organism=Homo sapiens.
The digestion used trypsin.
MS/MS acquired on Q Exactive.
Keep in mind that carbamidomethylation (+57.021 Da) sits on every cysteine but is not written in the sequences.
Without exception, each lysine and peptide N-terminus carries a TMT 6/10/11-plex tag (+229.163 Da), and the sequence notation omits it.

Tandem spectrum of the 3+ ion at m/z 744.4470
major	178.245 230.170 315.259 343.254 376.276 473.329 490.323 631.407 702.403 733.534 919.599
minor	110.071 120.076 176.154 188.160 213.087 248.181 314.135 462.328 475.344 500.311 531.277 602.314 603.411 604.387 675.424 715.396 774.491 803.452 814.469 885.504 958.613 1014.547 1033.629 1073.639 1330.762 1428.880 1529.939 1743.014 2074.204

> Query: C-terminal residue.
Lysine, written K.

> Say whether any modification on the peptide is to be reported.
Yes, the peptide carries deamidation on N12.

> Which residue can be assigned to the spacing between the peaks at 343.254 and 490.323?
The interval measures 147.069 and matches phenylalanine (F), residue mass 147.068.

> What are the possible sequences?
LFPDTPLALDAN[Deamidated]KK (0.95)

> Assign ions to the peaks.
m/z 213.09: PD internal
m/z 230.17: tag ion
m/z 314.14: PDT internal
m/z 315.26: a1
m/z 343.25: b1
m/z 376.28: y1
m/z 462.33: a2
m/z 490.32: b2
m/z 702.40: b4
m/z 733.53: y2
m/z 803.45: b5
m/z 814.47: y11-NH3(2+)
m/z 919.60: y4
m/z 1428.88: y9
m/z 1529.94: y10

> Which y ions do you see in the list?
y1, y2, y4, y9 and y10.

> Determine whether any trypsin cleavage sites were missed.
Uncut after K13; total 1.

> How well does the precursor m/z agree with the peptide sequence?
The theoretical m/z is 744.4467, which gives an error of +0.5 ppm.

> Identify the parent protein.
Interleukin enhancer-binding factor 3 (ILF3, Q12906), residues 588 to 601.